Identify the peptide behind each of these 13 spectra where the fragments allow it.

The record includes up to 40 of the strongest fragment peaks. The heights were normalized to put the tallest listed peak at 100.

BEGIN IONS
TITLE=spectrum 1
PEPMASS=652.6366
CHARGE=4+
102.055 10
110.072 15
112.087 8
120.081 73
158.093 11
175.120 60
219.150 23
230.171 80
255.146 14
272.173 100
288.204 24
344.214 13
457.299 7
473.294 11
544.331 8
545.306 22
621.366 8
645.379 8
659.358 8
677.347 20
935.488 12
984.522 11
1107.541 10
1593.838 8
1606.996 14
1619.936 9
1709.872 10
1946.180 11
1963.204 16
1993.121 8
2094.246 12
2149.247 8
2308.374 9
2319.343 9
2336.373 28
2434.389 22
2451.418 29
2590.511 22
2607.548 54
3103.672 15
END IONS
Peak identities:
| m/z | ion |
|---|---|
| 102.06 | imm. E |
| 112.09 | imm. R-NH3 |
| 158.09 | y1-NH3 |
| 175.12 | y1 |
| 230.17 | intact tag |
| 255.15 | y2-NH3 |
| 272.17 | y2 |
| 984.52 | y8 |
| 1607.00 | b11-NH3 |
| 1946.18 | b14-NH3 |
| 1963.20 | b14 |
| 2094.25 | b15 |
| 2308.37 | a17 |
| 2319.34 | b17-NH3 |
| 2336.37 | b17 |
| 2607.55 | prec |
Likeliest peptide: [+229.1629]-RGNGLIK[+229.1629]VNGRPLEMIEPR (90%)
Intensity explained: 53%
Protein: Small ribosomal subunit protein uS9 (RPS16, P62249)
Position in protein: 27-45
Organism: Homo sapiens

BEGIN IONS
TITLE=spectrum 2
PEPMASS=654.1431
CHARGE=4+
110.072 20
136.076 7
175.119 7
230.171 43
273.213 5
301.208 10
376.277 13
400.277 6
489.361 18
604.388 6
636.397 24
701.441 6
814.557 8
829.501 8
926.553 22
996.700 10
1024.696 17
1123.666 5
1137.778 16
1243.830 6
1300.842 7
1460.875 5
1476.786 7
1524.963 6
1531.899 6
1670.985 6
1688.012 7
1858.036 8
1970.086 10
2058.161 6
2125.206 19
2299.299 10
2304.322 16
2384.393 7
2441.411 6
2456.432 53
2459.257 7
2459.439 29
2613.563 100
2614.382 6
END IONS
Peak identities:
| m/z | ion |
|---|---|
| 136.08 | imm. Y |
| 230.17 | intact tag |
| 273.21 | a1 |
| 301.21 | b1 |
| 376.28 | y1 |
| 400.28 | b2 |
| 489.36 | y2 |
| 604.39 | y3 |
| 814.56 | b4 |
| 829.50 | y5 |
| 926.55 | y6 |
| 996.70 | a6 |
| 1024.70 | b6 |
| 1137.78 | b7 |
| 1300.84 | b8 |
| 1460.88 | b9 |
| 1476.79 | y10 |
| 1531.90 | b10 |
| 1670.99 | b11-NH3 |
| 1688.01 | b11 |
| 2125.21 | b15 |
| 2613.56 | prec |
Likeliest peptide: [+229.1629]-AVK[+229.1629]GPLLYC[+57.0215]ARPPQDLK[+229.1629] (99%)
Intensity explained: 60%
Protein: Leucine-rich repeat-containing protein 47 (LRRC47, Q8N1G4)
Position in protein: 382-398
Organism: Homo sapiens

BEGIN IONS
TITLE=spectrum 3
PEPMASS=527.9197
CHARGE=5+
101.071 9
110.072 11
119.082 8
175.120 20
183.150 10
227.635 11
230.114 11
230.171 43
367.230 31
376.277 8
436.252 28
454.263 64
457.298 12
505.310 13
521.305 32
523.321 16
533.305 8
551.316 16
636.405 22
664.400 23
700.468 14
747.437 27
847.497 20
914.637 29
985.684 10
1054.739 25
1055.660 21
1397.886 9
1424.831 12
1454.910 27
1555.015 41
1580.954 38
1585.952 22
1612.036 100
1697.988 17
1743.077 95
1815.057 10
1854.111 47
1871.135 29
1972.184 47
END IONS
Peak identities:
| m/z | ion |
|---|---|
| 101.07 | imm. Q |
| 110.07 | imm. H |
| 175.12 | y1 |
| 227.64 | b2++ |
| 230.11 | internal TQ |
| 230.17 | intact tag |
| 367.23 | b1 |
| 436.25 | b2-H2O |
| 454.26 | b2 |
| 523.32 | a3 |
| 533.31 | b3-H2O |
| 551.32 | b3 |
| 636.41 | a4 |
| 664.40 | b4 |
| 747.44 | b5-H2O |
| 914.64 | y6 |
| 1555.02 | y10 |
| 1612.04 | y11 |
| 1743.08 | y12 |
| 1854.11 | y13-NH3 |
| 1871.14 | y13 |
| 1972.18 | y14 |
Likeliest peptide: [+229.1629]-HSPLTQMGPAK[+229.1629]DK[+229.1629]LVIGR (99%)
Intensity explained: 70%
Protein: Small ribosomal subunit protein bS1m (MRPS28, Q9Y2Q9)
Position in protein: 86-103
Organism: Homo sapiens

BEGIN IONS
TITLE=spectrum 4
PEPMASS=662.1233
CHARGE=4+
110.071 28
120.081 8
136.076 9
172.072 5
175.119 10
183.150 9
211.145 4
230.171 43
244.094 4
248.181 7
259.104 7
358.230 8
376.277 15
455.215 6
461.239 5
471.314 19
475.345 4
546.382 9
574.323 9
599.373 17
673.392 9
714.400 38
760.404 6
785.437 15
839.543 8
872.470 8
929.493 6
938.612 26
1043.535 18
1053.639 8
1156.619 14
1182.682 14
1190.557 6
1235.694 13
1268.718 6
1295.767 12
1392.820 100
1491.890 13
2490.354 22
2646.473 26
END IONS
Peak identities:
| m/z | ion |
|---|---|
| 120.08 | imm. F |
| 136.08 | imm. Y |
| 175.12 | y1 |
| 230.17 | intact tag |
Likeliest peptide: [+229.1629]-MTSFVK[+229.1629]DAQEQYNK[+229.1629]LR (60%); or another sequence or form (40%)

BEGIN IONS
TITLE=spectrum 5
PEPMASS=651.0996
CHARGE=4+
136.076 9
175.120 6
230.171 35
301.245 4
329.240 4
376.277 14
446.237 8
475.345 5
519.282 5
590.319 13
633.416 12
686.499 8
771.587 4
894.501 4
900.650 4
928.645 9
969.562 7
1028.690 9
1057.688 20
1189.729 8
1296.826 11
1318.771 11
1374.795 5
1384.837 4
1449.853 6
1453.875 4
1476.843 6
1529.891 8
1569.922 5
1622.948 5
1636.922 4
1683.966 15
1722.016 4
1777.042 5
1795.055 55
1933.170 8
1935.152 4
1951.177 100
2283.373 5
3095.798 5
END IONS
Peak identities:
| m/z | ion |
|---|---|
| 136.08 | imm. Y |
| 175.12 | y1 |
| 230.17 | intact tag |
| 519.28 | b3 |
| 590.32 | b4 |
| 1449.85 | y11 |
| 1529.89 | y13-CH4SO |
Likeliest peptide: [+229.1629]-MASAPASYGSTTTK[+229.1629]PM[+15.9949]GLLSR (60%); or another sequence or form (40%)

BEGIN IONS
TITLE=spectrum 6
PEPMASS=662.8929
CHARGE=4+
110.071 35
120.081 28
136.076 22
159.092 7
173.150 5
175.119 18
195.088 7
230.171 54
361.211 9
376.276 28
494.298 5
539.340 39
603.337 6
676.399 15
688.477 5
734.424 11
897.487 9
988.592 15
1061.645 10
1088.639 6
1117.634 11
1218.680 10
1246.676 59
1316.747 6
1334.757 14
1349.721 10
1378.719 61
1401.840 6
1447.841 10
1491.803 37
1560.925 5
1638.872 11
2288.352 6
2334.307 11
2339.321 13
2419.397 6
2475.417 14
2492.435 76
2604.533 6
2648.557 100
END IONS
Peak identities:
| m/z | ion |
|---|---|
| 159.09 | imm. W |
| 175.12 | y1 |
| 230.17 | intact tag |
| 361.21 | b1 |
| 603.34 | b3 |
| 1061.65 | b5 |
| 1088.64 | y7 |
| 1316.75 | b7-H2O |
| 1334.76 | b7 |
| 1401.84 | y10 |
| 1447.84 | b8 |
| 1560.93 | b9 |
| 2288.35 | y15 |
| 2648.56 | prec |
Likeliest peptide: [+229.1629]-MLETK[+229.1629]WSLLQQQK[+229.1629]TAR (90%)
Intensity explained: 32%
Protein: Keratin, type II cytoskeletal 8 (KRT8, P05787)
Position in protein: 118-133
Organism: Homo sapiens

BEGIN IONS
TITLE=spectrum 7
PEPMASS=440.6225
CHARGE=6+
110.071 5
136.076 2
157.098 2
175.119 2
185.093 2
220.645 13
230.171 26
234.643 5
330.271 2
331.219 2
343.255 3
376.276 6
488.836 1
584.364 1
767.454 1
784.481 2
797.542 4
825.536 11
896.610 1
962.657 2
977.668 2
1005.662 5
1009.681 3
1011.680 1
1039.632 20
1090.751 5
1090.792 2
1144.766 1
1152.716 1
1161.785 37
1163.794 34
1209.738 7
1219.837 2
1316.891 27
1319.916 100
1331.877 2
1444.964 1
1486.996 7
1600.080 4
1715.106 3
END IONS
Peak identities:
| m/z | ion |
|---|---|
| 230.17 | intact tag |
| 376.28 | y1 |
| 1152.72 | b9 |
| 1209.74 | b10 |
| 1487.00 | y10 |
Likeliest peptide: [+229.1629]-SLPLLLSQAGVRTGIIGK[+229.1629]K[+229.1629] (45%); or another sequence or form (55%)

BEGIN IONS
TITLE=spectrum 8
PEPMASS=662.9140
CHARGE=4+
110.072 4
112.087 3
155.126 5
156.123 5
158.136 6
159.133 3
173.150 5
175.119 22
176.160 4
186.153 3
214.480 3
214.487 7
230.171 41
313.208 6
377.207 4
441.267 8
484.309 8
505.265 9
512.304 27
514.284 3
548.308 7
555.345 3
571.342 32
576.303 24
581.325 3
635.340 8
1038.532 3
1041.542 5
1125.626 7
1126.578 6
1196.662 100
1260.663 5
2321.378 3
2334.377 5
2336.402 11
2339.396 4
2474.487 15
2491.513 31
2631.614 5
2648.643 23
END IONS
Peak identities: nothing assigned
Likeliest peptide: no peptide assigned

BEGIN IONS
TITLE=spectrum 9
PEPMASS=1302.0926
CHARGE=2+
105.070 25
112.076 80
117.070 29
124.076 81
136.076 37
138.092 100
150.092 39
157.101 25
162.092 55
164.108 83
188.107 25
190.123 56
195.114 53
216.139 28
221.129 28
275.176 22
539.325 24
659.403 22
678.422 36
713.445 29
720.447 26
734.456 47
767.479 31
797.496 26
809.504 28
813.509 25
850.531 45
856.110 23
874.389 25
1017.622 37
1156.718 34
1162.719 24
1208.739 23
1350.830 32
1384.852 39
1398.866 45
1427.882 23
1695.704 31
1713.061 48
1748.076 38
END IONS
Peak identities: nothing assigned
Likeliest peptide: no peptide assigned

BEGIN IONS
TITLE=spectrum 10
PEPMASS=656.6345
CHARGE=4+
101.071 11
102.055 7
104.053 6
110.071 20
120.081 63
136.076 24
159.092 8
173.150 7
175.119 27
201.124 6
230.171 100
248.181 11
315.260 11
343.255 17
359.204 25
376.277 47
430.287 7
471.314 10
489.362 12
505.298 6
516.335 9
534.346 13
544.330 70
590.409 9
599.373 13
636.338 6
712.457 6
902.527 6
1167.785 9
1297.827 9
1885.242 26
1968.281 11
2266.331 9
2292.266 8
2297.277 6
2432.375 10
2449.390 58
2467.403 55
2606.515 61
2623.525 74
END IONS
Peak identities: nothing assigned
Likeliest peptide: unassigned

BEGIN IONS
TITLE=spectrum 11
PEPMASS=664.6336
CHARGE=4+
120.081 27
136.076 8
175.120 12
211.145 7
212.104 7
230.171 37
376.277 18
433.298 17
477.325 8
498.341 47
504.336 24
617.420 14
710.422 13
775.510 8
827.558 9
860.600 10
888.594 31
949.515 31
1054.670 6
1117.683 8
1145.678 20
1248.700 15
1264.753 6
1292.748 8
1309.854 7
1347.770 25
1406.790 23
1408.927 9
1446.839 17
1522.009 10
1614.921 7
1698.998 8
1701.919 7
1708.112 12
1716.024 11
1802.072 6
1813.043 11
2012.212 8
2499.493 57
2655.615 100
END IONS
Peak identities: nothing assigned
Likeliest peptide: unknown

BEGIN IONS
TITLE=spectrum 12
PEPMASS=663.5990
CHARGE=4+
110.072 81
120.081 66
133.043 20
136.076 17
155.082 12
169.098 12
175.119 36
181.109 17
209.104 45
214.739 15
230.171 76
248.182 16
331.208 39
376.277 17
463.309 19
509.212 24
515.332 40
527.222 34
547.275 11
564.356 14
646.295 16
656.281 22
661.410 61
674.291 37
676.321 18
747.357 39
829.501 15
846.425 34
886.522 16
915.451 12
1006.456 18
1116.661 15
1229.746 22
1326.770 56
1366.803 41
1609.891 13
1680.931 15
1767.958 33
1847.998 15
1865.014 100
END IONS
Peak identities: nothing assigned
Likeliest peptide: none found

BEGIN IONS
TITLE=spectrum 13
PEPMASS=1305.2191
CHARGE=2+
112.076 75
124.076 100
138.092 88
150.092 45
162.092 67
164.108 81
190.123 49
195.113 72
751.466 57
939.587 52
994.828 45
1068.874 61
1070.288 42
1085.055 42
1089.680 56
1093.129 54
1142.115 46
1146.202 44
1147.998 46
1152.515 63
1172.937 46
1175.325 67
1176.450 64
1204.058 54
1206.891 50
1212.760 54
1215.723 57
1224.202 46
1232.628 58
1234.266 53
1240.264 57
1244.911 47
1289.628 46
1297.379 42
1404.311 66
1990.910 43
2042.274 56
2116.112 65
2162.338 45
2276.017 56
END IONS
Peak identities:
| m/z | ion |
|---|---|
| 939.59 | b6 |
| 1215.72 | b8 |
Likeliest peptide: [+229.1629]-ARQILQEFQNDHQLPWK[+229.1629] (45%); or [+229.1629]-C[+57.0215]PLQC[+57.0215]QPLAPGELYRVLPLR (20%); or another sequence or form (35%)
Another sequence also explains some of the peaks.

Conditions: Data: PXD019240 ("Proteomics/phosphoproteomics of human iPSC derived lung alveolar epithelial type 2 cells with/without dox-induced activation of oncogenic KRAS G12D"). Sample source (organism): Homo sapiens. The proteins had been digested by trypsin. The instrument was Q Exactive HF-X. Peaks come from MaxQuant's processed lists, in which most multiply charged fragments are given as 1+.